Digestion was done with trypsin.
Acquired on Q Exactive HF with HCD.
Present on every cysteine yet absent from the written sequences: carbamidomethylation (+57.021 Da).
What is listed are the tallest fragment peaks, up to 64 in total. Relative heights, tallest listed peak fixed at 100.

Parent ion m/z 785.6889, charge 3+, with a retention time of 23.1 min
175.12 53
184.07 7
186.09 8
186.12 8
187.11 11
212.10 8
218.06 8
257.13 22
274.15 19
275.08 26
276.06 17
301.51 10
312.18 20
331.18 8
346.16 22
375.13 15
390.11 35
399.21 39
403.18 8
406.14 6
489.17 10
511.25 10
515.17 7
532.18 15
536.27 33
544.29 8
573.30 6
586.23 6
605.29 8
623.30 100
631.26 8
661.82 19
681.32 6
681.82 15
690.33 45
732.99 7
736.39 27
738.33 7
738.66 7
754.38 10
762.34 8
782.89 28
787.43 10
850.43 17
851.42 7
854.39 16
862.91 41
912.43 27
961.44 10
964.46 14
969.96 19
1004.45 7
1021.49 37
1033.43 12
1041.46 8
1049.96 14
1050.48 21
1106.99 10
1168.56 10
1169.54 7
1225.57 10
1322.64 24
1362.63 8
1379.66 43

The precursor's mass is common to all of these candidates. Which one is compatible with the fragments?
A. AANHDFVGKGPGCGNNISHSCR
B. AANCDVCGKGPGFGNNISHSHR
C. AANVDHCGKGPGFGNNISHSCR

B, peptide AANCDVCGKGPGFGNNISHSHR. A count of matched b and y ions gives 5 for A, 27 for B and 4 for C.

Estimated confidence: very high, 99%
Peak identities:
y1: 175.12
int(AN): 186.09
int(GK): 186.12
int(GPG): 212.10
int(CG): 218.06
b3: 257.13
int(NC): 275.08
y2: 312.18
int(CGK): 346.16
int(CDV): 375.13
int(NCD): 390.11
y3: 399.21
int(CGKG): 403.18
int(NCDV): 489.17
y9²⁺: 511.25
b5: 532.18
y4: 536.27
y5-H2O: 605.29
y5: 623.30
b6: 631.26
y12²⁺: 661.82
y13-H2O²⁺: 681.32
y13-NH3²⁺: 681.82
y13²⁺: 690.33
y6: 736.39
y20³⁺: 738.33
y14²⁺: 754.38
y15²⁺: 782.89
y7: 850.43
y16-NH3²⁺: 854.39
y16²⁺: 862.91
y17²⁺: 912.43
y18-NH3²⁺: 961.44
y8: 964.46
y18²⁺: 969.96
y9-NH3: 1004.45
y9: 1021.49
b10: 1033.43
y19-NH3²⁺: 1041.46
y19²⁺: 1049.96
y20²⁺: 1106.99
y10: 1168.56
y11: 1225.57
y12: 1322.64
y13-NH3: 1362.63
y13: 1379.66